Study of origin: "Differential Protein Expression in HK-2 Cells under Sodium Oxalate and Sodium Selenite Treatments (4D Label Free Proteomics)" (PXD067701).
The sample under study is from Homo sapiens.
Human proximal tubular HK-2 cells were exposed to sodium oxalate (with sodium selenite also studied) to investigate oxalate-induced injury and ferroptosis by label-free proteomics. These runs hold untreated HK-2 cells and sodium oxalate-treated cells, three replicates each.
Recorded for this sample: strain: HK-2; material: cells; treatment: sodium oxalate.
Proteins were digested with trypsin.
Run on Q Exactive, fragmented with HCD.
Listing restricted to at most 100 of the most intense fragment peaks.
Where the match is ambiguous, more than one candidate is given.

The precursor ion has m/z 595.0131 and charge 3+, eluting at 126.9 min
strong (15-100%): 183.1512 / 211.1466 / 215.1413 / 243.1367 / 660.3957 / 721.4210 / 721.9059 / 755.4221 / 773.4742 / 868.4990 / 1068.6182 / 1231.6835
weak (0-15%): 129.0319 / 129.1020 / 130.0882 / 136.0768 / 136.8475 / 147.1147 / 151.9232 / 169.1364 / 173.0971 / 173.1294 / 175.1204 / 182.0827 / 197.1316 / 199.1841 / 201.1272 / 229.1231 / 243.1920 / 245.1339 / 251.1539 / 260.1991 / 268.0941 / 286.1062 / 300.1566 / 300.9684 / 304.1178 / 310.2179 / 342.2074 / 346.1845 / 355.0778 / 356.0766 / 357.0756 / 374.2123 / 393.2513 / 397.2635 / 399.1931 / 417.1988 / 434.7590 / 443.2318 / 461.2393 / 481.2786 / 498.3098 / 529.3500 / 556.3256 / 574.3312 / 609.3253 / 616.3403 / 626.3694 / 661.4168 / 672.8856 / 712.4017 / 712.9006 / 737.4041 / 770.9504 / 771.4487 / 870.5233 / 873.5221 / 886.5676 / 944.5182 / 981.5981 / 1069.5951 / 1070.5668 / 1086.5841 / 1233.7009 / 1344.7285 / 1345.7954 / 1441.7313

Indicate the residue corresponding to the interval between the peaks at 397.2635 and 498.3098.
The interval measures 101.0463 and matches threonine (T), residue mass 101.0477.

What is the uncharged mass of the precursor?
1782.017 Da, where the mass equals 3 times (m/z − 1.00728).

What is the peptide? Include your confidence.
  IEVPLYSLLEQTHLK 0.99

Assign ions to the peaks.
130.0882 y1-NH3, 136.0768 imm. Y, 147.1147 y1, 169.1364 VP-CO internal, 173.1294 SL-CO internal, 183.1512 PL-CO internal, 197.1316 VP internal, 201.1272 SL internal, 211.1466 PL internal, 215.1413 a2, 229.1231 EV internal, 243.1367 b2, 251.1539 HL internal, 260.1991 y2, 310.2179 VPL internal, 342.2074 b3, 374.2123 PLY internal, 397.2635 y3, 481.2786 y4-NH3, 498.3098 y4, 574.3312 PLYSL internal, 616.3403 y10^2+, 626.3694 y5, 672.8856 y11^2+, 712.9006 y12-NH3^2+, 721.4210 y12^2+, 737.4041 y6-H2O, 770.9504 y13^2+, 771.4487 y13^2+ M+1, 868.4990 y7, 1068.6182 y9, 1231.6835 y10